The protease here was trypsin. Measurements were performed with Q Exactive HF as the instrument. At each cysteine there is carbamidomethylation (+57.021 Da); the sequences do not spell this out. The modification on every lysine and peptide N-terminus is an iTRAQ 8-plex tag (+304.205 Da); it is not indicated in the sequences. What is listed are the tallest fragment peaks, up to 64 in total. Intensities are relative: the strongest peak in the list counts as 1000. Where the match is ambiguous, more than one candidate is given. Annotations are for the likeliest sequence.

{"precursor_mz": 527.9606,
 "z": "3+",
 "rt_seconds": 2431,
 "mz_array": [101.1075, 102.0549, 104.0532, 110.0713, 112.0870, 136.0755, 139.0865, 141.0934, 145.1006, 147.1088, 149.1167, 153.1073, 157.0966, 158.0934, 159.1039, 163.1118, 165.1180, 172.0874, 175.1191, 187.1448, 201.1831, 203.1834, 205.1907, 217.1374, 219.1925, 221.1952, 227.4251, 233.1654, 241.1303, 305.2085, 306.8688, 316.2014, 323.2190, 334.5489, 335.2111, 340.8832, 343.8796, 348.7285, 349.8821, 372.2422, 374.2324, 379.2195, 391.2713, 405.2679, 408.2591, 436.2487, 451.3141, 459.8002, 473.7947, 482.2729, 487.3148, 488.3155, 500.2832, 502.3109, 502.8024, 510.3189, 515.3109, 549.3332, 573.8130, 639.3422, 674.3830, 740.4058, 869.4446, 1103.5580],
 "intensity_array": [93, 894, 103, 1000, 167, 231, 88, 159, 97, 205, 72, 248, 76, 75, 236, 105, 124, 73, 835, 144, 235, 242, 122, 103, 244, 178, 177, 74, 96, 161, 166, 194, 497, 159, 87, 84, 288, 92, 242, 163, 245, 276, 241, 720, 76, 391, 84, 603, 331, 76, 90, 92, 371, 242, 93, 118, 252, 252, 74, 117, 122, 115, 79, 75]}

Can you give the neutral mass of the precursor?
1580.860 Da, where the mass equals 3 times (m/z − 1.00728).

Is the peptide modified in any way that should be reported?
No reportable modification.

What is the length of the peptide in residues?
It has 10 residues.

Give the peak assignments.
immonium E 102.0549 | y1 175.1191 | b1 436.2487 | y4 500.2832 | y6²⁺ 379.2195 | b2 549.3332 | immonium R-NH3 112.0870 | y6-NH3 740.4058 | immonium M 104.0532 | y7-NH3 869.4446 | y4-H2O 482.2729 | a1 408.2591 | y1-NH3 158.0934 | y9²⁺ 573.8130

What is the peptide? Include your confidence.
MLFETRPLDR
P(correct): 0.98